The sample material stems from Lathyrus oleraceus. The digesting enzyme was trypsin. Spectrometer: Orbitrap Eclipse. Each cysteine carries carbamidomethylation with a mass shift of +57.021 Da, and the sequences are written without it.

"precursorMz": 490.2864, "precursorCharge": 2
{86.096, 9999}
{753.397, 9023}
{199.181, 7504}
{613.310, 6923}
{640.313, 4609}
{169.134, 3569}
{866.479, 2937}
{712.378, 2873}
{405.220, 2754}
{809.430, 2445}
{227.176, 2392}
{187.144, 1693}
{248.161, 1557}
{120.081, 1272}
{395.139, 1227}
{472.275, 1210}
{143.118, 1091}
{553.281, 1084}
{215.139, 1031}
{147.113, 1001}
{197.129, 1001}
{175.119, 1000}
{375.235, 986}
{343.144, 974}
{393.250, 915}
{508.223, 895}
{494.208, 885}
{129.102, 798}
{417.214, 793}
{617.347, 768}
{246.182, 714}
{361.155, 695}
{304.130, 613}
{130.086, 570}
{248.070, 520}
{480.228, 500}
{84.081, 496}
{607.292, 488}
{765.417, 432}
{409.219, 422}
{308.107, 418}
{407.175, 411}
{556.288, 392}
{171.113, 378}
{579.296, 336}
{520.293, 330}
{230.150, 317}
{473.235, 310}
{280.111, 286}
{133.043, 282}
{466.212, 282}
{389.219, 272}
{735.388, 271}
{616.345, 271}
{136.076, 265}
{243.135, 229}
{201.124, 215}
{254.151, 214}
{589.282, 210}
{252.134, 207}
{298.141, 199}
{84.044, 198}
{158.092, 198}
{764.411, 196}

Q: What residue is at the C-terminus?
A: K, lysine.

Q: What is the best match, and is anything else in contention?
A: ILISCFVK (confident, 99%)

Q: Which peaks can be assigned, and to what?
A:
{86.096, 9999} imm L/I
{753.397, 9023} y6
{199.181, 7504} a2
{613.310, 6923} ?
{640.313, 4609} y5
{169.134, 3569} ?
{866.479, 2937} y7
{712.378, 2873} ?
{405.220, 2754} ?
{809.430, 2445} ?
{227.176, 2392} b2
{187.144, 1693} ?
{248.161, 1557} ?
{120.081, 1272} imm F
{395.139, 1227} SCF internal
{472.275, 1210} ?
{143.118, 1091} ?
{553.281, 1084} y4
{215.139, 1031} ?
{147.113, 1001} y1
{197.129, 1001} ?
{175.119, 1000} ?
{375.235, 986} ?
{343.144, 974} ISC-H2O internal
{393.250, 915} y3
{508.223, 895} ISCF internal
{494.208, 885} SCFV internal
{129.102, 798} y1-H2O
{417.214, 793} ?
{617.347, 768} ?
{246.182, 714} y2
{361.155, 695} ISC internal
{304.130, 613} ?
{130.086, 570} y1-NH3
{248.070, 520} SC internal
{480.228, 500} ?
{84.081, 496} imm K-NH3
{607.292, 488} ?
{765.417, 432} ?
{409.219, 422} ?
{308.107, 418} CF internal
{407.175, 411} CFV internal
{556.288, 392} ?
{171.113, 378} ?
{579.296, 336} ?
{520.293, 330} ?
{230.150, 317} ?
{473.235, 310} ?
{280.111, 286} CF-CO internal
{133.043, 282} imm C(cam)
{466.212, 282} ?
{389.219, 272} ?
{735.388, 271} y6-H2O
{616.345, 271} ?
{136.076, 265} ?
{243.135, 229} ?
{201.124, 215} IS internal
{254.151, 214} ?
{589.282, 210} ?
{252.134, 207} ?
{298.141, 199} ?
{84.044, 198} ?
{158.092, 198} ?
{764.411, 196} ?
Likely interfering peptide: VAPVGFFSR [z=2] - 171.113 is b2, 175.119 is y1, 409.219 is y3, 556.288 is y4, 613.310 is y5, 712.378 is y6, 809.430 is y7